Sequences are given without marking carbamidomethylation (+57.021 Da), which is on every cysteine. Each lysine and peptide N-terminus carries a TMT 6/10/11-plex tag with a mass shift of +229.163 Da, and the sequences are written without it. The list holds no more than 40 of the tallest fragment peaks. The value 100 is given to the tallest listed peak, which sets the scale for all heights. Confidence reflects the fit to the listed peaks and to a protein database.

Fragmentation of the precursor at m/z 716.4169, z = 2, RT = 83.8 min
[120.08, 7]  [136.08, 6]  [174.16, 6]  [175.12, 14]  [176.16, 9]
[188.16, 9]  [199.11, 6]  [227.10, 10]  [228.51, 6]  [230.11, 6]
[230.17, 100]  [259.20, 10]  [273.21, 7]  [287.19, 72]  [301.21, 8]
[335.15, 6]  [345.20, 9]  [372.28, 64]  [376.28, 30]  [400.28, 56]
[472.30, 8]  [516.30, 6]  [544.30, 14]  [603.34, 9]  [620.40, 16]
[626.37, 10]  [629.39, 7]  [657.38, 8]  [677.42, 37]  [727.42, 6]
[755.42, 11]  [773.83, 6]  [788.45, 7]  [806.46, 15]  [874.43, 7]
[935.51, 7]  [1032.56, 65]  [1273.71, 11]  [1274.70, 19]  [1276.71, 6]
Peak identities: 376.28 y1 +K | 620.40 y3 +PF | 677.42 y4 +G | 806.46 y5 +E | 935.51 y6 +E | 1032.56 y7 +P | 287.19 b1 +G | 400.28 b2 +I | 626.37 b4 +PE | 755.42 b5 +E | 788.45 y5-H2O | 259.20 a1 | 372.28 a2 | 727.42 a5 | 199.11 int PE-CO | 227.10 int PE | 120.08 F immonium | 230.17 cleaved tag
Interpretation: GIPEEGPFK (0.99)
Modified residues: only the fixed ones
Formula: C61[13C]8H108N12[15N]2O18
Monoisotopic mass: 1430.8175 Da
Intensity explained: 74%
Protein match: Adenosylhomocysteinase (SAH1, P39954)
Species: Saccharomyces cerevisiae
Neutral mass: 1430.819 Da
Peptide ends: one end was not made by the enzyme
Stretches of unproven order: P7-F8

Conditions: Derived from Saccharomyces cerevisiae. The study asks which nuclear proteins change in abundance in the earliest stages of replicative aging in budding yeast. Nuclei from young daughter cells (about 0-2 generations) and moderately aged mother cells (about 6-7 generations) from mini-chemostat aging devices were compared by TMT proteomics, with 5 biological replicates per group multiplexed together. Experimental condition: strain: BY4743 (diploid); material: isolated nuclei. The protease used was trypsin. Instrument used: Q Exactive.